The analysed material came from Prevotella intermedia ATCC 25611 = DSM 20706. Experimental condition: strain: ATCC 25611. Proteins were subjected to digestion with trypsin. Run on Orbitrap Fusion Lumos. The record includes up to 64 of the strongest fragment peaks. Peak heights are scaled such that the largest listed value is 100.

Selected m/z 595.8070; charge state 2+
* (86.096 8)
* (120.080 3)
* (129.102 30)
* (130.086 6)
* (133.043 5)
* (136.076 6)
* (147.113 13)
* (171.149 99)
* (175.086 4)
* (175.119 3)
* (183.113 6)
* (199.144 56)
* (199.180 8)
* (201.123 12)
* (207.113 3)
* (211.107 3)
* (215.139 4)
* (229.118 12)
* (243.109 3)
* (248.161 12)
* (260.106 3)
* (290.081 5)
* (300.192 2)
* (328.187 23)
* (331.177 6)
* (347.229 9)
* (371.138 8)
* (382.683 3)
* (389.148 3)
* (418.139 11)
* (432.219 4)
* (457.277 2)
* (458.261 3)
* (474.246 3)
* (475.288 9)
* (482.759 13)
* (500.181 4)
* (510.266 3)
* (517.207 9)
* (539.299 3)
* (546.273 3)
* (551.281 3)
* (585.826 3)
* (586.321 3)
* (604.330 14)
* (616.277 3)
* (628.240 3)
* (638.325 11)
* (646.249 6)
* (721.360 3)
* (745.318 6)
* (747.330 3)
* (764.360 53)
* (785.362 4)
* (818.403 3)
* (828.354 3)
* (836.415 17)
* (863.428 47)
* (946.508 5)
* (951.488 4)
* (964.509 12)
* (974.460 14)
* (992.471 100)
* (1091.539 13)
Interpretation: VVEVC[+57.0215]EQVTK
Confidence: secure
Mods: carbamidomethylation on C5 | Chemical formula: C50H87N13O18S | Theoretical neutral mass: 1189.6013 Da | Mass error: -1.5 ppm | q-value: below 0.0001
Fragment annotation:
- 129.102: y(1)-H2O
- 130.086: y(1)-NH3
- 133.043: immonium C(cam)
- 147.113: y(1)
- 171.149: a(2)
- 183.113: VT-H2O internal
- 199.144: b(2)
- 201.123: VT internal
- 211.107: VE-H2O internal
- 229.118: VE internal
- 248.161: y(2)
- 260.106: VC[+57.0215] internal
- 290.081: C[+57.0215]E internal
- 300.192: a(3)
- 328.187: b(3)
- 347.229: y(3)
- 371.138: EVC[+57.0215]-H2O internal
- 382.683: y(6)++
- 389.148: EVC[+57.0215] internal
- 418.139: C[+57.0215]EQ internal
- 432.219: y(7)++
- 457.277: y(4)-H2O
- 458.261: y(4)-NH3
- 475.288: y(4)
- 517.207: VC[+57.0215]EQ internal
- 546.273: y(9)++
- 586.321: y(5)-H2O
- 604.330: y(5)
- 747.330: y(6)-NH3
- 764.360: y(6)
- 863.428: y(7)
- 974.460: y(8)-H2O
- 992.471: y(8)
- 1091.539: y(9)
Probably mixed in: GANYM[+15.9949]GASFTR/2 at m/z 595.77, with y(1) 175.119, b(3) 243.109, y(4) 510.266, y(6) 638.325, y(7) 785.362